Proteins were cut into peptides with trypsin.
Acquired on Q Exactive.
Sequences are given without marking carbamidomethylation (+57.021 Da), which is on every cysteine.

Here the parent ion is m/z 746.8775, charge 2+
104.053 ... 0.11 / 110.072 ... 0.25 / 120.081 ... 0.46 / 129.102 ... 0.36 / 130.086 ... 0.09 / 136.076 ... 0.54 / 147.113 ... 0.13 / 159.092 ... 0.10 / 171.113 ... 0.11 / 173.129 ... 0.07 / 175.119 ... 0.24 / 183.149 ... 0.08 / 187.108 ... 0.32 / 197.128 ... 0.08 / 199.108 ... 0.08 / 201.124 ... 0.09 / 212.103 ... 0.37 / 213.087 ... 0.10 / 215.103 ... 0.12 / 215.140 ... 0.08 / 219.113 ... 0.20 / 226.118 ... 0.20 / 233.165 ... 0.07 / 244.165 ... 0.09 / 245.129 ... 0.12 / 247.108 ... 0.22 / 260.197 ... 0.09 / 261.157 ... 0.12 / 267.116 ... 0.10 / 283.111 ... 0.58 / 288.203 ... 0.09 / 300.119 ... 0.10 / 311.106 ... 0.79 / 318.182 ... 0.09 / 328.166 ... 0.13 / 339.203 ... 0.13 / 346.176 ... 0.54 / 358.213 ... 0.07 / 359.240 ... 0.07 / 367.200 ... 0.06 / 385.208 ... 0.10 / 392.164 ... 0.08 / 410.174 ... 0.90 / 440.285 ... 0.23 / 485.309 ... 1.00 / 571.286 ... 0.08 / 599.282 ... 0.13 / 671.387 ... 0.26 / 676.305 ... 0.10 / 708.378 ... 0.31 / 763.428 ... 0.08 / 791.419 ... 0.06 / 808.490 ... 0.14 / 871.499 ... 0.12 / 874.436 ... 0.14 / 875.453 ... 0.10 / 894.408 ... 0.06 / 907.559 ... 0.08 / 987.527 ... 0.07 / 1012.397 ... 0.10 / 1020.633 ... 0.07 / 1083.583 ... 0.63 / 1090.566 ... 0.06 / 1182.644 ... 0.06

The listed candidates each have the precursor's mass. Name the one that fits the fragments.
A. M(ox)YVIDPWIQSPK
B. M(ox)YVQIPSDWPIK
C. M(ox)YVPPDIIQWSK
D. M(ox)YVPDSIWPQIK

Candidate D. b and y ions matched to peaks: 6 for A, 6 for B, 5 for C and 9 for D.

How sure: almost certain, 99%
Labelled peaks: 104.053 immonium M; 129.102 y1-H2O; 130.086 y1-NH3; 136.076 immonium Y; 147.113 y1; 159.092 immonium W; 173.129 internal-SI-CO; 197.128 internal-VP; 201.124 internal-SI; 213.087 internal-PD; 226.118 internal-PQ; 247.108 b2-CH4SO; 260.197 y2; 283.111 a2; 300.119 internal-PDS; 311.106 b2; 339.203 internal-PQI; 346.176 b3-CH4SO; 392.164 b3-H2O; 410.174 b3; 485.309 y4; 599.282 internal-PDSIW; 671.387 y5; 871.499 y7; 1083.583 y9; 1182.644 y10